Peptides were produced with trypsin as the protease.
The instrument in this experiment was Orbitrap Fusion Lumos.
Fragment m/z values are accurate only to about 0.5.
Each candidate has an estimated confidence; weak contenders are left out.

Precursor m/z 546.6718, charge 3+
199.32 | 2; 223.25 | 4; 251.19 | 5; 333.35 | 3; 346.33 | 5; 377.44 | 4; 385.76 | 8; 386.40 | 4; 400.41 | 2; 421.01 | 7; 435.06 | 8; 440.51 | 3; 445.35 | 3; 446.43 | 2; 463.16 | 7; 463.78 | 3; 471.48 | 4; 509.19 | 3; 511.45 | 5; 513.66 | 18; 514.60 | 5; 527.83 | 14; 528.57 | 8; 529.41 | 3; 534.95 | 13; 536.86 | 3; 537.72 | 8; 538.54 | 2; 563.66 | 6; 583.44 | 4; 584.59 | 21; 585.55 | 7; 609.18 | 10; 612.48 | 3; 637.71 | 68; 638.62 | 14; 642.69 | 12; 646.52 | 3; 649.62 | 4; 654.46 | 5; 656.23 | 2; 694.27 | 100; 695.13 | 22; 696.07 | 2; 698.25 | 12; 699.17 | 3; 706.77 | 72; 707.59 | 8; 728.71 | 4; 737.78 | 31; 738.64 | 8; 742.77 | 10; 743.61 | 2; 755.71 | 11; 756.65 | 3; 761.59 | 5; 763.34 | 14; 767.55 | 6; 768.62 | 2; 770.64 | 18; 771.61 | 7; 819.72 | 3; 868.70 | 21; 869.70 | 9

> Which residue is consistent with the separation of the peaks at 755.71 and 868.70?
The difference is 112.99, which corresponds to leucine or isoleucine (L/I), residue mass 113.08.

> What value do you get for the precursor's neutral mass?
It comes to 1636.994 Da, via (m/z − 1.00728) × 3.

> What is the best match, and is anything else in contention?
LLQRPFIWAIRPK (prob. 0.99)

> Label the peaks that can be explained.
m/z 199.32: a2
m/z 385.76: y6(2+)
m/z 400.41: y3
m/z 435.06: b7(2+)
m/z 511.45: b4
m/z 513.66: y4
m/z 514.60: y4 isotope
m/z 527.83: b8(2+)
m/z 563.66: b9(2+)
m/z 584.59: y5
m/z 585.55: y5 isotope
m/z 642.69: y10(2+)
m/z 698.25: b11(2+)
m/z 706.77: y11(2+)
m/z 737.78: b12-18(2+)
m/z 755.71: b6
m/z 756.65: b6 isotope
m/z 763.34: y12(2+)
m/z 770.64: y6
m/z 771.61: y6 isotope
m/z 868.70: b7
m/z 869.70: b7 isotope

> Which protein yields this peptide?
Glycosyltransferase (SELMODRAFT_441500, D8RK32), residues 310 to 322 (shared; other genes: 5).

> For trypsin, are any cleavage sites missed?
No, none.